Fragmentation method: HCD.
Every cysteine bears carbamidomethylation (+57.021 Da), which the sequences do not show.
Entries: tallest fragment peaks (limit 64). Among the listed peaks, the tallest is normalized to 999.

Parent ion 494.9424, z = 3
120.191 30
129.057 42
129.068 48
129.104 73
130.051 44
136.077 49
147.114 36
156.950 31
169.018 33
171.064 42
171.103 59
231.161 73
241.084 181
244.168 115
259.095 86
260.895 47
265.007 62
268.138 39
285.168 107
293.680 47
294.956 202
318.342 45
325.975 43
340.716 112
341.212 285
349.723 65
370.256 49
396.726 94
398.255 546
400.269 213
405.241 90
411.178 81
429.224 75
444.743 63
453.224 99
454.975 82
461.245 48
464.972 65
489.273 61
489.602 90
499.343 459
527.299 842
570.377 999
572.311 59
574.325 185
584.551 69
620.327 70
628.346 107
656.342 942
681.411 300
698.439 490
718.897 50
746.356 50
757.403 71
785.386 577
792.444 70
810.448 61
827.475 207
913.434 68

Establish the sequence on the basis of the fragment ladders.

Since the precursor at m/z 494.9424 has charge 3+, its neutral mass is 1481.805 Da.

From a start of water plus a proton (19.018), the y ions read from the C-terminal end:
y1 147.114: +128.096 = K
y2 244.168: +97.054 = P
y3 400.269: +156.101 = R
y4 499.343: +99.074 = V
y5 570.377: +71.034 = A
y6 698.439: +128.062 = Q
y7 827.475: +129.036 = E
Last y -> MH+ (whole peptide): 655.34 = an unresolved gap

b series, read from the N-terminus, beginning at a proton (1.007):
b2 285.168: +284.161 = a gap that may be Q + R (this step gives no order)
b3 398.255: +113.087 = L/I
b4 527.299: +129.044 = E
b5 656.342: +129.043 = E
b6 785.386: +129.044 = E
b7 913.434: +128.048 = Q

From these steps alone: [284.161 Da]LEEEQAVRPK. L stands for leucine or isoleucine, which have the same mass.

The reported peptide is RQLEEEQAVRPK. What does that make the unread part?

284.161 = RQ (calculated 284.160)
Peptide mass: 1481.795 Da (calculated).

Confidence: confident, 99%
Explained peaks:
147.114	y1
244.168	y2
400.269	y3
499.343	y4
570.377	y5
698.439	y6
349.723	y6++
827.475	y7
285.168	b2
398.255	b3
527.299	b4
656.342	b5
785.386	b6
913.434	b7
620.327	b10++
129.104	y1-H2O
681.411	y6-NH3
341.212	y6-NH3++
810.448	y7-NH3
405.241	y7-H2O++
268.138	b2-NH3
370.256	a3
628.346	a5
489.273	prec-NH3+++
241.084	EE-H2O internal
259.095	EE internal